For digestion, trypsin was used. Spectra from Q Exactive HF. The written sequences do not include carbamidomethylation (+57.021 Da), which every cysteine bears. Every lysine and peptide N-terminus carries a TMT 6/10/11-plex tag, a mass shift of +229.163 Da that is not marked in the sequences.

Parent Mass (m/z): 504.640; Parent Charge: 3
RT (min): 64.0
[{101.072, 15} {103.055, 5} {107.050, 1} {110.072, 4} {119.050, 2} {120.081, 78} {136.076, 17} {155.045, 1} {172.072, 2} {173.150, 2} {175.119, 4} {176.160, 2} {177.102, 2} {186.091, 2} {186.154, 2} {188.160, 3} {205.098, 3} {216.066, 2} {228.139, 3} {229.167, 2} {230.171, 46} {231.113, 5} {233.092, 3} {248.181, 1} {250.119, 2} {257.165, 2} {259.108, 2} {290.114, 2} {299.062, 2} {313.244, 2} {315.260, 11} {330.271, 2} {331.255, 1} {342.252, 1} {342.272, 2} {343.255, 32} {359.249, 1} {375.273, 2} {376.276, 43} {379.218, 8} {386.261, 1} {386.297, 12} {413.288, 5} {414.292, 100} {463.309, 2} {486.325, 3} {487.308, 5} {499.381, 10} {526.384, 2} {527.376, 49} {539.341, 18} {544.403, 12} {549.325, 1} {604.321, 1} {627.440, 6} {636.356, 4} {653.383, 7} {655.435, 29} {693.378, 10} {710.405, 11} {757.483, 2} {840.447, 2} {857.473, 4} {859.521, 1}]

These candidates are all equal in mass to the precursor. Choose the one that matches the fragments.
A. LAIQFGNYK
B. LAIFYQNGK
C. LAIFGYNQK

A. For the b and y ions, the match counts are 10 for A, 4 for B and 4 for C.

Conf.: high, 99%
Fragment assignments:
ion	m/z
Imm-Q	101.072
Imm-F	120.081
Imm-Y	136.076
int GN	172.072
int FG-CO	177.102
int FG	205.098
tag ion	230.171
a1	315.260
b1	343.255
y1-NH3	359.249
y1	376.276
a2	386.297
b2	414.292
a3	499.381
b3	527.376
y2	539.341
a4	627.440
y3-NH3	636.356
y3	653.383
b4	655.435
y4-NH3	693.378
y4	710.405
y5-NH3	840.447
y5	857.473
b6	859.521